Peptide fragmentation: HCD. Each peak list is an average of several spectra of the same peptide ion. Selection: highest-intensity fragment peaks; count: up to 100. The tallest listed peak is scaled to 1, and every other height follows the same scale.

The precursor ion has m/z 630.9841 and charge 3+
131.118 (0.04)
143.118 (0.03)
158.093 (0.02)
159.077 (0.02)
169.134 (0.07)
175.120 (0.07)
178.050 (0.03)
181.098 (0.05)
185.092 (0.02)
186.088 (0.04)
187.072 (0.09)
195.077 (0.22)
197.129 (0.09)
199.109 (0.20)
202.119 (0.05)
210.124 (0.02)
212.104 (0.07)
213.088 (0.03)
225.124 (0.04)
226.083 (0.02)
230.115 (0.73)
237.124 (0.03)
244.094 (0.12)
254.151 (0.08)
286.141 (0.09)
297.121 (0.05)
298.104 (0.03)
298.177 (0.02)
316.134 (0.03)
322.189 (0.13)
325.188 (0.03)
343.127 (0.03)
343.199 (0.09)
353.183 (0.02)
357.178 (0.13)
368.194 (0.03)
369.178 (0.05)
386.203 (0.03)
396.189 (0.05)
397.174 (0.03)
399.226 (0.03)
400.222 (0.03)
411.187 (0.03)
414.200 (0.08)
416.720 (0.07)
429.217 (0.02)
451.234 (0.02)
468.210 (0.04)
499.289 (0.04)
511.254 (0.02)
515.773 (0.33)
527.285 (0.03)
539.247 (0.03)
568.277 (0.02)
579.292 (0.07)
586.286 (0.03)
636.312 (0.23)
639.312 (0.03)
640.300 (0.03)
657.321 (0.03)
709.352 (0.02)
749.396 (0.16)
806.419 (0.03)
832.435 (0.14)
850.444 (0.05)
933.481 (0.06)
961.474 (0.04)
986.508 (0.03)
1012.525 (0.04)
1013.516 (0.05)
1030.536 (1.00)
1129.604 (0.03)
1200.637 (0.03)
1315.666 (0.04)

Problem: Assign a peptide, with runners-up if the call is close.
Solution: TQLQDAVPM(cam)TLGQEFR
How sure: 99%

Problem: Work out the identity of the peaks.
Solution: 175.120 y1 +R | 322.189 y2 +F | 451.234 y3 +E | 579.292 y4 +Q | 636.312 y5 +G | 749.396 y6 +L | 850.444 y7 +T | 230.115 b2 +TQ | 343.199 b3 +L | 586.286 b5 +QD | 657.321 b6 +A | 158.093 y1-NH3 | 832.435 y7-H2O | 416.720 y7-H2O++ | 212.104 b2-H2O | 213.088 b2-NH3 | 325.188 b3-H2O | 639.312 b6-H2O | 640.300 b6-NH3 | 202.119 a2 | 286.141 int DAV | 357.178 int LQD | 400.222 int TLGQ | 414.200 int QDAV

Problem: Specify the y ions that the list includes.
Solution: y1, y2, y3, y4, y5, y6 and y7.

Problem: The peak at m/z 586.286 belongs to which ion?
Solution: That peak, m/z 586.286, is b5: the first 5 residues (TQLQD), charge 1+.

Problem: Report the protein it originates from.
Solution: Aspartate ammonia-lyase (aspA, P0AC38), residues 190 to 205.